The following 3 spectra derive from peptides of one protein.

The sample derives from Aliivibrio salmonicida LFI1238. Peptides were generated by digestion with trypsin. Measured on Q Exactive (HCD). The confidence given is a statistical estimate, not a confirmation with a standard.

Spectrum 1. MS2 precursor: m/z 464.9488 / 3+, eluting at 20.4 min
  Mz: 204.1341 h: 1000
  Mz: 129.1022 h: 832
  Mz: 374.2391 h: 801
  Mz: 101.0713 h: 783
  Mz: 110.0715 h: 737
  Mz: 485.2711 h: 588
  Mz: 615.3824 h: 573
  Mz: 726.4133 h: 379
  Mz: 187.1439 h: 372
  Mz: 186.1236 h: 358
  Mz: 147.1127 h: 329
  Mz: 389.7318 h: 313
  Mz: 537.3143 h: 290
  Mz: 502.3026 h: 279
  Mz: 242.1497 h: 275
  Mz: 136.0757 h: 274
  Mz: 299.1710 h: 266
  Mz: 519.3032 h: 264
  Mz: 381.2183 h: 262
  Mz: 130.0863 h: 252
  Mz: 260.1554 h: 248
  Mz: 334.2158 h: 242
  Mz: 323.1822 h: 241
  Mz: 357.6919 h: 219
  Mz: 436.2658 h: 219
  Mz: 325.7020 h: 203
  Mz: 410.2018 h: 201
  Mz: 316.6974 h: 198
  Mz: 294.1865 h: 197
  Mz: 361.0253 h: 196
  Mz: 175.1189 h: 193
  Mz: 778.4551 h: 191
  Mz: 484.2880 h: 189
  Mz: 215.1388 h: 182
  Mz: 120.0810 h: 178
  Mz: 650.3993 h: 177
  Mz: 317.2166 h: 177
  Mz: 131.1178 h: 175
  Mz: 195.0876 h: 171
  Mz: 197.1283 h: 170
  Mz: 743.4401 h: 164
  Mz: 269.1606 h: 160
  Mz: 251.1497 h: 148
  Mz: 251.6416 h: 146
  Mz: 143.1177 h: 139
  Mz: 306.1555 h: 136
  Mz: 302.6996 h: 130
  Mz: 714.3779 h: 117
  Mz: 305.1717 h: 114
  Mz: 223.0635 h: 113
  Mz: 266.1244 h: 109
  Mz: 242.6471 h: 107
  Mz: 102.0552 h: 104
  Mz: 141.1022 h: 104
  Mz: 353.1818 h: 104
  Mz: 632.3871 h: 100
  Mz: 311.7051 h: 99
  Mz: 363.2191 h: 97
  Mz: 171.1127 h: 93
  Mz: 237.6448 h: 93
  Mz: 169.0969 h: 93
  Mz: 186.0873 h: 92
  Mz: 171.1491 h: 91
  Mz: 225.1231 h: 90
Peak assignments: 147.1127 y1+ +K, 204.1341 y2+ +G, 317.2166 y3+ +L, 374.2391 y4+ +G, 502.3026 y5+ +Q, 615.3824 y6+ +L, 743.4401 y7+ +Q, 186.1236 b2+ +KG, 323.1822 b3+ +H, 436.2658 b4+ +L, 537.3143 b5+ +T, 269.1606 b5++, 650.3993 b6+ +L, 325.7020 b6++, 778.4551 b7+ +Q, 389.7318 b7++, 129.1022 y1-H2O+, 130.0863 y1-NH3+, 485.2711 y5-NH3+, 726.4133 y7-NH3+, 169.0969 b2-NH3+, 305.1717 b3-H2O+, 306.1555 b3-NH3+, 519.3032 b5-H2O+, 260.1554 b5-H2O++, 632.3871 b6-H2O+, 316.6974 b6-H2O++, 381.2183 b7-NH3++, 143.1177 internal GL-CO, 171.1127 internal GL, 186.0873 internal QG, 187.1439 internal LT-CO, 195.0876 internal GH, 197.1283 internal LT-H2O, 215.1388 internal LT, 242.1497 internal LQ, 251.1497 internal HL, 299.1710 internal LQG, 101.0713 immonium Q, 110.0715 immonium H
Sequence: KGHLTLQLQGLGK (prob. 99%)

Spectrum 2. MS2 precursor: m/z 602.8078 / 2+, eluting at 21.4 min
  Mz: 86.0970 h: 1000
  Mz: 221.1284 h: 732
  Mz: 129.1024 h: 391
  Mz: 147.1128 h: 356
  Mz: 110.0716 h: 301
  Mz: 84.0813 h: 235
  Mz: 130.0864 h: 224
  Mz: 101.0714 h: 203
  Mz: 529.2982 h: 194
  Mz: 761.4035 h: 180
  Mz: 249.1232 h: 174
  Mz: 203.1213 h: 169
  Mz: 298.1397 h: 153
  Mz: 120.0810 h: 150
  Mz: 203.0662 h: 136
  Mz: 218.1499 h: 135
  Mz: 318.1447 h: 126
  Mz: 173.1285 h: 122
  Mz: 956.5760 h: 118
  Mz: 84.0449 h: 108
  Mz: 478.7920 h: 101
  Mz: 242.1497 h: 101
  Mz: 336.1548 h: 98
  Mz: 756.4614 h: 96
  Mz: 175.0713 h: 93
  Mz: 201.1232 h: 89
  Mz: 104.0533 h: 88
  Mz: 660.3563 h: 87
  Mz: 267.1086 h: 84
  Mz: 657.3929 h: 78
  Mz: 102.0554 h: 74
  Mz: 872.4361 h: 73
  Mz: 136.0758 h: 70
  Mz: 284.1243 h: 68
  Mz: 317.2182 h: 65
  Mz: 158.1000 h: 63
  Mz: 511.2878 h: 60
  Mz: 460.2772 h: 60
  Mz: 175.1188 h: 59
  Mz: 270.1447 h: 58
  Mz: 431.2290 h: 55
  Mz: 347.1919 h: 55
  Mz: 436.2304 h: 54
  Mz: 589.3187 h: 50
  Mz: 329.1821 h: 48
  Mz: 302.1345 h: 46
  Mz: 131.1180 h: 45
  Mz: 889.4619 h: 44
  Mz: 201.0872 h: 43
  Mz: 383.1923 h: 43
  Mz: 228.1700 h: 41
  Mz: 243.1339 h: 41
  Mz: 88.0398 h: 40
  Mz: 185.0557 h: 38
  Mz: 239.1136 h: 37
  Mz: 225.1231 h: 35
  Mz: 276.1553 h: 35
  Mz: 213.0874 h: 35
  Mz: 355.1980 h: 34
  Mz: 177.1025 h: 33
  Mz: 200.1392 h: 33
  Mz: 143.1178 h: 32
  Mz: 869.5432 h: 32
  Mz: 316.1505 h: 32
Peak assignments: 147.1128 y1+ +K, 218.1499 y2+ +A, 347.1919 y3+ +E, 460.2772 y4+ +L, 589.3187 y5+ +E, 660.3563 y6+ +A, 761.4035 y7+ +T, 889.4619 y8+ +Q, 203.0662 b2+ +DS, 316.1505 b3+ +L, 129.1024 y1-H2O+, 130.0864 y1-NH3+, 200.1392 y2-H2O+, 201.1232 y2-NH3+, 329.1821 y3-H2O+, 872.4361 y8-NH3+, 436.2304 y8-H2O++, 185.0557 b2-H2O+, 298.1397 b3-H2O+, 88.0398 a1+, 175.0713 a2+, 284.1243 internal TAE-H2O, 302.1345 internal TAE, 84.0449 immonium E-H2O, 84.0813 immonium K-NH3, 86.0970 immonium L/I, 101.0714 immonium Q, 102.0554 immonium E
Sequence: DSLQTAELEAK (prob. 99%)
Looks chimeric with: TFSIVKPDAVK, charge 2, m/z 602.85; its peaks: 249.1232 b2+, 317.2182 y3+, 336.1548 b3+, 529.2982 y5+, 657.3929 y6+, 756.4614 y7+, 869.5432 y8+, 956.5760 y9+

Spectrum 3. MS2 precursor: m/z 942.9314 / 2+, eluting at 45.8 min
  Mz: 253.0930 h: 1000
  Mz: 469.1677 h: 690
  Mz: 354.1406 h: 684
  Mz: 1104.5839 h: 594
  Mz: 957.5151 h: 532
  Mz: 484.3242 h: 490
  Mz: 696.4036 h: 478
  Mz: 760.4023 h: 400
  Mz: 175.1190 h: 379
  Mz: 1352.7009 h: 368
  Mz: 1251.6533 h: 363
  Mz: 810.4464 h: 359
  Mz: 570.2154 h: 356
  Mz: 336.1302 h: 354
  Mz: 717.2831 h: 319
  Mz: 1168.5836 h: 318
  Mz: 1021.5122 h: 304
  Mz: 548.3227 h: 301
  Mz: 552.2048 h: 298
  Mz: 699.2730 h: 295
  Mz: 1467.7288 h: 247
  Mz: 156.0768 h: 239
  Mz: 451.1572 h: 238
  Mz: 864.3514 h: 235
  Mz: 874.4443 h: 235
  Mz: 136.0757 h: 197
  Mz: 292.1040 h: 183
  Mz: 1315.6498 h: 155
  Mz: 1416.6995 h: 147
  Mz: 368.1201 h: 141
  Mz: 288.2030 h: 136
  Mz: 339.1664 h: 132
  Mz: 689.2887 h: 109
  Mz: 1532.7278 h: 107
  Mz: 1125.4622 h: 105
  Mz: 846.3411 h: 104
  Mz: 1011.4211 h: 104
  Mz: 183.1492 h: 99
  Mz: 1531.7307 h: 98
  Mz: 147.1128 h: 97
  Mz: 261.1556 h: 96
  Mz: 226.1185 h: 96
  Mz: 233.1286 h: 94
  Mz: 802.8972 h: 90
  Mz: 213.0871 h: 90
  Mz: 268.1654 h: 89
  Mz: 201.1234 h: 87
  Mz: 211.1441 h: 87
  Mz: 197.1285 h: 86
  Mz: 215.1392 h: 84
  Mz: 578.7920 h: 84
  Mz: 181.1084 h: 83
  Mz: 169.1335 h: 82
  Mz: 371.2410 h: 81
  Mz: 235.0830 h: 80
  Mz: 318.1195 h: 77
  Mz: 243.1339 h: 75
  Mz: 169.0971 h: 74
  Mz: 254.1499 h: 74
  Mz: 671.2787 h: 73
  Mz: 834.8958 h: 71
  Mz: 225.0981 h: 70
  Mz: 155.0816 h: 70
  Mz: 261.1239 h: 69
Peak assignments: 175.1190 y1+ +R, 288.2030 y2+ +L, 548.3227 y4+ +LM[Oxidation], 760.4023 y6+ +PD, 874.4443 y7+ +N, 1021.5122 y8+ +F, 1168.5836 y9+ +F, 1315.6498 y10+ +F, 1416.6995 y11+ +T, 1531.7307 y12+ +D, 834.8958 y13++ +H, 354.1406 b3+ +TDH, 469.1677 b4+ +D, 570.2154 b5+ +T, 717.2831 b6+ +F, 864.3514 b7+ +F, 1011.4211 b8+ +F, 1125.4622 b9+ +N, 371.2410 y3-CH4SO+, 484.3242 y4-CH4SO+, 696.4036 y6-CH4SO+, 810.4464 y7-CH4SO+, 957.5151 y8-CH4SO+, 1104.5839 y9-CH4SO+, 1251.6533 y10-CH4SO+, 1352.7009 y11-CH4SO+, 1467.7288 y12-CH4SO+, 802.8972 y13-CH4SO++, 336.1302 b3-H2O+, 451.1572 b4-H2O+, 552.2048 b5-H2O+, 699.2730 b6-H2O+, 846.3411 b7-H2O+, 689.2887 a6+, 213.0871 internal PD, 225.0981 internal DH-CO, 253.0930 internal DH, 368.1201 internal DHD, 1532.7278 y12+ iso1
Sequence: TDHDTFFFNPDLM[Oxidation]LR (prob. 99%)

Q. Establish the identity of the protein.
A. Phenylalanine--tRNA ligase alpha subunit (pheS, B6EN08).

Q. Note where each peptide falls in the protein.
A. KGHLTLQLQGLGK (35-47), DSLQTAELEAK (76-86), TDHDTFFFNPDLMLR (153-167).

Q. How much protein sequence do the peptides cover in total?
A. 39/327 residues (12%).